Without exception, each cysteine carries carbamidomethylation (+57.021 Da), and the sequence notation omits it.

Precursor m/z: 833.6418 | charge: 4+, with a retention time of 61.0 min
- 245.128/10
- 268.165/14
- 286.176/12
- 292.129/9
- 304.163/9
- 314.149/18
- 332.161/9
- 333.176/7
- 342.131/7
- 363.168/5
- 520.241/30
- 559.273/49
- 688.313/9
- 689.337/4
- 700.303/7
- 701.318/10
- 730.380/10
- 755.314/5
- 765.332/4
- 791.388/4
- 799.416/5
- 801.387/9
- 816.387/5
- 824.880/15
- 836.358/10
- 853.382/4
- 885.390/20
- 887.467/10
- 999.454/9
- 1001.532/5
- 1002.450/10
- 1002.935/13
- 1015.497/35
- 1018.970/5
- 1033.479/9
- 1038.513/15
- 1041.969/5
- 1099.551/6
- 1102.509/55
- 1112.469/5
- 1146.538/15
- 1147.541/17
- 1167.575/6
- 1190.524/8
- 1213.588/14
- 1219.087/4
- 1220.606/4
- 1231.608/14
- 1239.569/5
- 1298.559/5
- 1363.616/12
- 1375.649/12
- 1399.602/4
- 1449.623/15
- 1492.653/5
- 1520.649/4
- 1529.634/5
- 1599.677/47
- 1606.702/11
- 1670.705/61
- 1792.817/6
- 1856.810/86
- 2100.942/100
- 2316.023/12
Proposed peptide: VVSLTTTNAETNPFSVAAECHPAM(+15.99)VEPEDAK
Probability correct: 99%
Alternatives: -
PTMs: oxidation on M24
Calculated monoisotopic mass: 3330.5384 Da
Precursor error: -0.1 ppm
Protein: Dienelactone hydrolase domain-containing protein (SMACR_05023, A0A8S9A2Q1)
Position in protein: 230-260
Organism: Sordaria macrospora
Observed mass: 3330.538 Da
Peaks accounted for: internal PF (245.128); b3-H2O+ (268.165); b3+ (286.176); internal PFS-H2O (314.149); internal PFS (332.161); y3+ (333.176); internal PED (342.131); y5+ (559.273); y6+ (688.313); y12++ (700.303); b8-NH3+ (799.416); y16++ (885.390); y18++ (1002.450); y10-CH4SO+ (1038.513); y19-H2O++ (1041.969); b11-H2O+ (1099.551); y10+ (1102.509); b12+ (1231.608); y11+ (1239.569); y12+ (1399.602); y14+ (1599.677); y15+ (1670.705); y17-CH4SO+ (1792.817); y17+ (1856.810); y19+ (2100.942); y21+ (2316.023)

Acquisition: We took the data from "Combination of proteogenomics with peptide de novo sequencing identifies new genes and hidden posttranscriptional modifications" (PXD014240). Sample species: Sordaria macrospora. Recorded for this sample: strain: R19027 (wild type); genotype: wild type; genome: PRJNA391581; material: mycelium; time: 7 days; medium: BMM liquid medium; method: trypsin digestion, pH 8. Protein cleavage by trypsin.